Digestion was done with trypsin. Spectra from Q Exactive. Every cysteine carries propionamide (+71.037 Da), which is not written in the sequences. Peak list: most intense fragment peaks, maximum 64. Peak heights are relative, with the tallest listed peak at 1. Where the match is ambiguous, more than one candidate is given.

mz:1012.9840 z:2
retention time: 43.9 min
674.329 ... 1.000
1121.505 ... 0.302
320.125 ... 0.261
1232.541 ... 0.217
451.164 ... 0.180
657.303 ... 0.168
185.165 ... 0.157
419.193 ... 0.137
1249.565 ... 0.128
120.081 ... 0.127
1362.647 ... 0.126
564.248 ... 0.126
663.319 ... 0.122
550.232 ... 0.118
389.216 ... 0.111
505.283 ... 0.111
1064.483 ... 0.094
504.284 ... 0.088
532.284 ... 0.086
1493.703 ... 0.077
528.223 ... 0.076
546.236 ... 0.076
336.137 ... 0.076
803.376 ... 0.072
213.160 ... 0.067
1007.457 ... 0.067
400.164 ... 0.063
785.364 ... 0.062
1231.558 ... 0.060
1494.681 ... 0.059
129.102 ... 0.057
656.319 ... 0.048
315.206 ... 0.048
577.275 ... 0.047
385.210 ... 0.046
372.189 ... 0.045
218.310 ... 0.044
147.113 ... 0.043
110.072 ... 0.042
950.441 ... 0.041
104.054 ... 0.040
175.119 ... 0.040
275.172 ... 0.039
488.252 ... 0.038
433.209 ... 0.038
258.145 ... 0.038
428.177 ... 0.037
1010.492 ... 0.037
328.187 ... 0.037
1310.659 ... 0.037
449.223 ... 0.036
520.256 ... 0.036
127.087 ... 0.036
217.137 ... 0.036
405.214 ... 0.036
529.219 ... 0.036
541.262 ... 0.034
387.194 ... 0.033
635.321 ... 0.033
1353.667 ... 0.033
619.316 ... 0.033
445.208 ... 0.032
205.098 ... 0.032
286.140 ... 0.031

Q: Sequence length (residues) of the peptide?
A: Length: 19 residues.

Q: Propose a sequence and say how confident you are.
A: VIDGFMIQGGGFEPGMNQK
Probability: 99%
Alternatives: none close

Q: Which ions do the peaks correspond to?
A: 147.11 y(1), 275.17 y(2), 389.22 y(3), 520.26 y(4), 577.28 y(5), 674.33 y(6), 803.38 y(7), 950.44 y(8), 1007.46 y(9), 1064.48 y(10), 1121.51 y(11), 1249.57 y(12), 1362.65 y(13), 1493.70 y(14), 213.16 b(2), 328.19 b(3), 385.21 b(4), 663.32 b(6), 129.10 y(1)-H2O, 258.15 y(2)-NH3, 372.19 y(3)-NH3, 657.30 y(6)-NH3, 785.36 y(7)-H2O, 1231.56 y(12)-H2O, 1232.54 y(12)-NH3, 185.17 a(2), 635.32 a(6), 205.10 internal GF, 286.14 internal IDG, 320.13 internal DGF, 336.14 internal GFM, 400.16 internal PGMN, 433.21 internal IDGF, 449.22 internal GFMI, 451.16 internal DGFM, 528.22 internal PGMNQ, 104.05 imm M, 120.08 imm F

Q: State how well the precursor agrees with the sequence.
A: Computed m/z 1012.9821, giving +1.9 ppm error.

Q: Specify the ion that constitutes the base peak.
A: At m/z 674.329: y(6), corresponding to the last 6 residues (PGMNQK), charge 1+.

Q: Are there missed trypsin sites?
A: No missed cleavages.